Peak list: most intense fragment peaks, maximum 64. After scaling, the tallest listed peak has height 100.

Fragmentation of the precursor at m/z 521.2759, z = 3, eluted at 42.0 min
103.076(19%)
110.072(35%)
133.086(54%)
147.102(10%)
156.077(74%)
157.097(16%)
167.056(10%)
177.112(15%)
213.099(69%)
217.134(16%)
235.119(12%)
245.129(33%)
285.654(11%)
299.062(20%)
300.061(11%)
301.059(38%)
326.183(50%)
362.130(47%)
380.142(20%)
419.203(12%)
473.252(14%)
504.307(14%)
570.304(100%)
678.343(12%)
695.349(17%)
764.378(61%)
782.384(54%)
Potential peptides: {"SPPHIYSPIPFLGH": "99%"}
Mods: none
Error: -1.9 ppm
Share of listed intensity explained: 68%
Cleavages seen: 8 of 13
Protein: Lanosterol 14-alpha demethylase (Cyp51a1, Q8K0C4)
Taxon: Mus musculus
Measured neutral mass: 1560.806 Da
Order taken from the database: S1-H4, I5-Y6, P8-I9
Peaks accounted for:
103.076(19%) ?
110.072(35%) immonium H
133.086(54%) ?
147.102(10%) ?
156.077(74%) y1
157.097(16%) a2
167.056(10%) ?
177.112(15%) ?
213.099(69%) y2
217.134(16%) int(PF-CO)
235.119(12%) int(PH)
245.129(33%) int(PF)
285.654(11%) y5++
299.062(20%) ?
300.061(11%) ?
301.059(38%) ?
326.183(50%) y3
362.130(47%) ?
380.142(20%) ?
419.203(12%) b4
473.252(14%) y4
504.307(14%) ?
570.304(100%) y5
678.343(12%) ?
695.349(17%) b6
764.378(61%) b7-H2O
782.384(54%) b7

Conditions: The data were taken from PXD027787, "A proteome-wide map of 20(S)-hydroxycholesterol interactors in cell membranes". The sample originates from Mus musculus. Conditions of this sample: strain: NIH3T3; material: cell lysate; extract: biotinylated 20(S)-hydroxycholesterol probe pulldown. Peptides were produced with trypsin as the protease. Ions fragmented via HCD.